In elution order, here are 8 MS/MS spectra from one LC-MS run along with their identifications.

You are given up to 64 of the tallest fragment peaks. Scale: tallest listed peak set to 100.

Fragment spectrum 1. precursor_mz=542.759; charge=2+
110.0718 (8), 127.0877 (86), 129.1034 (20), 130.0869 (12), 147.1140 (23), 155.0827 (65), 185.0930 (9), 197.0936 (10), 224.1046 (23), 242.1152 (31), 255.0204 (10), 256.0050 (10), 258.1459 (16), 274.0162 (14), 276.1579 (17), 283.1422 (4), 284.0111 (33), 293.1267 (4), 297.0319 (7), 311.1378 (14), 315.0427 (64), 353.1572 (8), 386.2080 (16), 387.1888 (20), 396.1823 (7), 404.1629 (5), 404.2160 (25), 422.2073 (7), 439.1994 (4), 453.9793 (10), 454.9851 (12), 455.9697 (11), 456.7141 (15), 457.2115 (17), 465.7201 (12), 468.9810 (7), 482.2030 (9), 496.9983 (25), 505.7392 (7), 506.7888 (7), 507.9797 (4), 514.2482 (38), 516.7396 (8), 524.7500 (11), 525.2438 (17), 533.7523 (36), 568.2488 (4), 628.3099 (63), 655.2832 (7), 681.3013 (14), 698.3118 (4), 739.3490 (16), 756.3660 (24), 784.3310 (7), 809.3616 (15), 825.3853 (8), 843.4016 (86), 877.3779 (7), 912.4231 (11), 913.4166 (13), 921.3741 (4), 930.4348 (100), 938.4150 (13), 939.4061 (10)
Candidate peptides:
- GPSSQSHQEK: 0.99
Ion assignments:
  147.1140 y1
  276.1579 y2
  404.2160 y3
  628.3099 y5
  756.3660 y6
  843.4016 y7
  422.2073 y7^2
  930.4348 y8
  465.7201 y8^2
  514.2482 y9^2
  155.0827 b2
  242.1152 b3
  457.2115 b5
  681.3013 b7
  809.3616 b8
  129.1034 y1-H2O
  130.0869 y1-NH3
  258.1459 y2-H2O
  386.2080 y3-H2O
  387.1888 y3-NH3
  739.3490 y6-NH3
  825.3853 y7-H2O
  912.4231 y8-H2O
  913.4166 y8-NH3
  456.7141 y8-H2O^2
  505.7392 y9-NH3^2
  224.1046 b3-H2O
  311.1378 b4-H2O
  439.1994 b5-H2O
  396.1823 b8-H2O^2
  921.3741 b9-NH3
  127.0877 a2
  533.7523 parent-H2O^2
  185.0930 int. PS
  353.1572 int. QSH
  482.2030 int. SHQE
  110.0718 imm(H)

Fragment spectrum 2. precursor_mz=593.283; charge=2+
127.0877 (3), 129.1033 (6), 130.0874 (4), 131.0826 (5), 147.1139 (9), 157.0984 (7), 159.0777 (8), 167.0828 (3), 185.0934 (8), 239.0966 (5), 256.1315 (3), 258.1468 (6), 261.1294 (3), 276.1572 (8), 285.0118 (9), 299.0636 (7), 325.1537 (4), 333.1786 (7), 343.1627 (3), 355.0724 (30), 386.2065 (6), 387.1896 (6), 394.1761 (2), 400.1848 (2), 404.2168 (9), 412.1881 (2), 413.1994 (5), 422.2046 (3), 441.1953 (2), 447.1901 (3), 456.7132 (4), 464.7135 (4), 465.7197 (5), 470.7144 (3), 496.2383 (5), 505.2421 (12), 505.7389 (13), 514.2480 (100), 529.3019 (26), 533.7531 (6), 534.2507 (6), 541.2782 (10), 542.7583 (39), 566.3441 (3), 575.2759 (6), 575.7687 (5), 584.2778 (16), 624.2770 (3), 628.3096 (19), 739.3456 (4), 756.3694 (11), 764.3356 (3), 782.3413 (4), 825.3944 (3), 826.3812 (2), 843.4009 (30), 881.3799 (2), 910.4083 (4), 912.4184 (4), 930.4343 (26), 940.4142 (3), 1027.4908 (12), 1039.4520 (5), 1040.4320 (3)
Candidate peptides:
- TGPSSQSHQEK: 0.99
Ion assignments:
  147.1139 y1
  276.1572 y2
  404.2168 y3
  541.2782 y4
  628.3096 y5
  756.3694 y6
  843.4009 y7
  422.2046 y7^2
  930.4343 y8
  465.7197 y8^2
  1027.4908 y9
  514.2480 y9^2
  542.7583 y10^2
  159.0777 b2
  256.1315 b3
  343.1627 b4
  782.3413 b8
  910.4083 b9
  1039.4520 b10
  129.1033 y1-H2O
  130.0874 y1-NH3
  258.1468 y2-H2O
  386.2065 y3-H2O
  387.1896 y3-NH3
  739.3456 y6-NH3
  825.3944 y7-H2O
  826.3812 y7-NH3
  413.1994 y7-H2O^2
  912.4184 y8-H2O
  456.7132 y8-H2O^2
  505.2421 y9-H2O^2
  505.7389 y9-NH3^2
  533.7531 y10-H2O^2
  534.2507 y10-NH3^2
  325.1537 b4-H2O
  412.1881 b5-H2O
  764.3356 b8-H2O
  447.1901 b9-NH3^2
  131.0826 a2
  584.2778 parent-H2O^2
  157.0984 int. PS-CO
  167.0828 int. PS-H2O
  185.0934 int. PS
  400.1848 int. PSSQ
  624.2770 int. PSSQSH

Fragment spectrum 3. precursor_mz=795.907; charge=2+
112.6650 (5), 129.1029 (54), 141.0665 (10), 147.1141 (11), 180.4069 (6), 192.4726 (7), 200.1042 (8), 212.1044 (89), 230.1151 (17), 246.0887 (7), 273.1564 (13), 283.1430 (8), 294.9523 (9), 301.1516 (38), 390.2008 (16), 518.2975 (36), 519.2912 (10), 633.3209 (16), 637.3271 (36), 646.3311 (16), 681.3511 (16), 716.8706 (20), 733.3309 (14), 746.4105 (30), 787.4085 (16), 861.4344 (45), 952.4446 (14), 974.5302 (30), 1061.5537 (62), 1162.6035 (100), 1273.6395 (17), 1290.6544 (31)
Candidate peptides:
- GTAAQTSLDIDKNEK: 0.99
Ion assignments:
  147.1141 y1
  390.2008 y3
  518.2975 y4
  633.3209 y5
  746.4105 y6
  861.4344 y7
  974.5302 y8
  1061.5537 y9
  1162.6035 y10
  1290.6544 y11
  681.3511 y12^2
  716.8706 y13^2
  230.1151 b3
  301.1516 b4
  129.1029 y1-H2O
  1273.6395 y11-NH3
  637.3271 y11-NH3^2
  141.0665 b2-H2O
  212.1044 b3-H2O
  283.1430 b4-H2O
  273.1564 a4
  200.1042 int. AQ

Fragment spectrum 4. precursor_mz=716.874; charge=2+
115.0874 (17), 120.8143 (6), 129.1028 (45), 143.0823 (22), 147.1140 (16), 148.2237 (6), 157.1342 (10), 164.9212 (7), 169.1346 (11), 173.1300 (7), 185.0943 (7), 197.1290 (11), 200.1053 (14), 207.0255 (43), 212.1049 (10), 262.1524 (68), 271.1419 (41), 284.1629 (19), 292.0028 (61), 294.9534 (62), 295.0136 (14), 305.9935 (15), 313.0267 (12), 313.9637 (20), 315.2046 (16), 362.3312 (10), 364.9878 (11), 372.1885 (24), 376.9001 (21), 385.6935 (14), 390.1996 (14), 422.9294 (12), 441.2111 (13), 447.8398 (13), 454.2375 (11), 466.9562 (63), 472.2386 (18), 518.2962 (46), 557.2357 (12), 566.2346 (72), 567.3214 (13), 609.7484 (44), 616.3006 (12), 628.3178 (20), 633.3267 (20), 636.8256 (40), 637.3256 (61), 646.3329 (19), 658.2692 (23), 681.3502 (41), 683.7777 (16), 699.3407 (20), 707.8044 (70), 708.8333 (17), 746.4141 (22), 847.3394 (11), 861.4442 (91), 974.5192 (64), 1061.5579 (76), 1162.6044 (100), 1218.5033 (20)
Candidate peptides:
- AAQTSLDIDKNEK: 0.99
Ion assignments:
  147.1140 y1
  390.1996 y3
  518.2962 y4
  633.3267 y5
  746.4141 y6
  861.4442 y7
  974.5192 y8
  1061.5579 y9
  1162.6044 y10
  681.3502 y12^2
  143.0823 b2
  271.1419 b3
  372.1885 b4
  129.1028 y1-H2O
  616.3006 y5-NH3
  636.8256 y11-H2O^2
  637.3256 y11-NH3^2
  441.2111 b5-H2O
  115.0874 a2
  200.1053 int. AQ

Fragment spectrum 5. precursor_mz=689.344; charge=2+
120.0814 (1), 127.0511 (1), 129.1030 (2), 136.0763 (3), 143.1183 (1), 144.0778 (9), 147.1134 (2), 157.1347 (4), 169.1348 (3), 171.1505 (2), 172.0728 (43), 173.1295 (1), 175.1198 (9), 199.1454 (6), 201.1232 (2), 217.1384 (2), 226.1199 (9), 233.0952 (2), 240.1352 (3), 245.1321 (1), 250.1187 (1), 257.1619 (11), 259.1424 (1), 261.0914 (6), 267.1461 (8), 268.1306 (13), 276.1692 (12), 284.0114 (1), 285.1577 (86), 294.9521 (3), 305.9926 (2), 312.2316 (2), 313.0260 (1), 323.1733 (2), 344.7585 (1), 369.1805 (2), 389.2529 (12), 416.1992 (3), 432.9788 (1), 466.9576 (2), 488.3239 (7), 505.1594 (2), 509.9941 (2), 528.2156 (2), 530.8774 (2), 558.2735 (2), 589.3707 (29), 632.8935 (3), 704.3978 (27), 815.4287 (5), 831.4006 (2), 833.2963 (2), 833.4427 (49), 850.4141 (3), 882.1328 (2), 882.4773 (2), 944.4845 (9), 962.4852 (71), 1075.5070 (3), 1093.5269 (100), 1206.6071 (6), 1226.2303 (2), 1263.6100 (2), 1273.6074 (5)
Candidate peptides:
- NGLMEEDTVLTR: 0.99
Ion assignments:
  175.1198 y1
  276.1692 y2
  389.2529 y3
  488.3239 y4
  589.3707 y5
  704.3978 y6
  833.4427 y7
  962.4852 y8
  1093.5269 y9
  1206.6071 y10
  172.0728 b2
  285.1577 b3
  416.1992 b4
  259.1424 y2-NH3
  815.4287 y7-H2O
  1075.5070 y9-H2O
  267.1461 b3-H2O
  268.1306 b3-NH3
  528.2156 b5-NH3
  144.0778 a2
  257.1619 a3
  173.1295 int. TV-CO
  201.1232 int. TV
  217.1384 int. LM-CO
  233.0952 int. ME-CO
  245.1321 int. LM
  261.0914 int. ME
  505.1594 int. MEED

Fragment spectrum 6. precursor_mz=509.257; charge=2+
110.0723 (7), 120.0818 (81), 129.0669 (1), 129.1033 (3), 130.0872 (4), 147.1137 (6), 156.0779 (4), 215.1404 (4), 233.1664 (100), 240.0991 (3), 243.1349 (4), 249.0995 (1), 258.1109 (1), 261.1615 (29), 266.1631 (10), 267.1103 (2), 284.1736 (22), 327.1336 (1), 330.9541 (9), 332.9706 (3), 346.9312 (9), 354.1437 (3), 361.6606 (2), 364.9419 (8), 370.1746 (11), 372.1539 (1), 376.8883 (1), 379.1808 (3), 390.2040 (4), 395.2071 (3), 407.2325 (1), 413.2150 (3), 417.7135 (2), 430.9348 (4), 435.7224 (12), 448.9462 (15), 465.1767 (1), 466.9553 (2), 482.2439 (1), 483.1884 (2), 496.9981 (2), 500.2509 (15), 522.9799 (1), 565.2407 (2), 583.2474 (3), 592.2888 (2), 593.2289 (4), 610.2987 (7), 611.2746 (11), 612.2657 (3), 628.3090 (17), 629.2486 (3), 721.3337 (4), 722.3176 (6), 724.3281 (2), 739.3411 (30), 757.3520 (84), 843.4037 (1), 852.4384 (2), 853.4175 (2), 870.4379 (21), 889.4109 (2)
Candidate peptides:
- FLEQSEHK: 0.99
Ion assignments:
  147.1137 y1
  284.1736 y2
  413.2150 y3
  500.2509 y4
  628.3090 y5
  757.3520 y6
  379.1808 y6^2
  870.4379 y7
  435.7224 y7^2
  261.1615 b2
  390.2040 b3
  129.1033 y1-H2O
  130.0872 y1-NH3
  266.1631 y2-H2O
  395.2071 y3-H2O
  482.2439 y4-H2O
  610.2987 y5-H2O
  739.3411 y6-H2O
  370.1746 y6-H2O^2
  853.4175 y7-NH3
  233.1664 a2
  215.1404 int. LE-CO
  240.0991 int. EQ-H2O
  243.1349 int. LE
  249.0995 int. EH-H2O
  258.1109 int. EQ
  267.1103 int. EH
  354.1437 int. SEH
  110.0723 imm(H)
  120.0818 imm(F)

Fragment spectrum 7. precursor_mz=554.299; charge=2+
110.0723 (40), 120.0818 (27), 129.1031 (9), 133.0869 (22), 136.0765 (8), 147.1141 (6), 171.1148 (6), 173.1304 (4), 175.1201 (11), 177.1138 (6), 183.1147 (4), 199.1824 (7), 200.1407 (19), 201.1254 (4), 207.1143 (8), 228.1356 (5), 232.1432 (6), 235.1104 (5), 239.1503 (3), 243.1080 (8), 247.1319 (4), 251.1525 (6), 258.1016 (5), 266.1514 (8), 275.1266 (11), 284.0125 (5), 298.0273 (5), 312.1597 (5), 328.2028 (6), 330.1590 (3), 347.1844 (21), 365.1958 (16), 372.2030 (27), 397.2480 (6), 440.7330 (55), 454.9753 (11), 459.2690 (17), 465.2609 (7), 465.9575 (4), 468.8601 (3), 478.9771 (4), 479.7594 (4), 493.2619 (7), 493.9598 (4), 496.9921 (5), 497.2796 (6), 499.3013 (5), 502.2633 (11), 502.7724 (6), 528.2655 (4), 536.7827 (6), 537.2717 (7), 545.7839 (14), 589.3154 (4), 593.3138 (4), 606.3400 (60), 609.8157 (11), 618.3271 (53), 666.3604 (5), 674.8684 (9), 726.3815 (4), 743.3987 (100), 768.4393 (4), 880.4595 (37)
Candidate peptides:
- NLHHFNLGR: 0.99
Ion assignments:
  175.1201 y1
  232.1432 y2
  459.2690 y4
  606.3400 y5
  743.3987 y6
  372.2030 y6^2
  880.4595 y7
  440.7330 y7^2
  497.2796 y8^2
  228.1356 b2
  365.1958 b3
  328.2028 y3-NH3
  589.3154 y5-NH3
  347.1844 b3-H2O
  200.1407 a2
  545.7839 parent-NH3^2
  171.1148 int. LG
  247.1319 int. HH-CO
  251.1525 int. LH
  275.1266 int. HH
  110.0723 imm(H)
  120.0818 imm(F)

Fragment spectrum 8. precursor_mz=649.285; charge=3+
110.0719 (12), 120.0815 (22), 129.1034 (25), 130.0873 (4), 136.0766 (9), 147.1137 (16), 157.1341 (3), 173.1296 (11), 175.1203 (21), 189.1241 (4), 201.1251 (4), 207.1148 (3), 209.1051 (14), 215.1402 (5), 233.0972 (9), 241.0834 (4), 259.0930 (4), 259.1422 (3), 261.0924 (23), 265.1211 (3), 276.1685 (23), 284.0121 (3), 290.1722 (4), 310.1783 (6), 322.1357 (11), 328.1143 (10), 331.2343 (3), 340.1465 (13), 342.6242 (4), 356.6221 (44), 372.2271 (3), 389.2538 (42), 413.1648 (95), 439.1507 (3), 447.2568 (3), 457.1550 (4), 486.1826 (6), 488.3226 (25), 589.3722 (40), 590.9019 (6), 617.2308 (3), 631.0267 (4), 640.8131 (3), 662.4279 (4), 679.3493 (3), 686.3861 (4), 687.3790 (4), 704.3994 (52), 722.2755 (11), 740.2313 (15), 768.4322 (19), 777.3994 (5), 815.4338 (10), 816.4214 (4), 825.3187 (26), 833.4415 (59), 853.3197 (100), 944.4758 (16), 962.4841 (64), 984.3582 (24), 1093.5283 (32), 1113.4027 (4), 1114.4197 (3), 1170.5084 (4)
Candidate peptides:
- [+43.0058]-AMYC[+57.0215]NGLMEEDTVLTR: 0.90
Ion assignments:
  175.1203 y1
  276.1685 y2
  389.2538 y3
  488.3226 y4
  589.3722 y5
  704.3994 y6
  833.4415 y7
  962.4841 y8
  1093.5283 y9
  259.1422 y2-NH3
  372.2271 y3-NH3
  686.3861 y6-H2O
  815.4338 y7-H2O
  816.4214 y7-NH3
  944.4758 y8-H2O
  173.1296 int. TV-CO
  201.1251 int. TV
  215.1402 int. LT
  233.0972 int. ME-CO
  241.0834 int. EE-H2O
  259.0930 int. EE
  261.0924 int. ME
  136.0766 imm(Y)

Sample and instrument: Sample species: Homo sapiens. Which fragmentation method? HCD.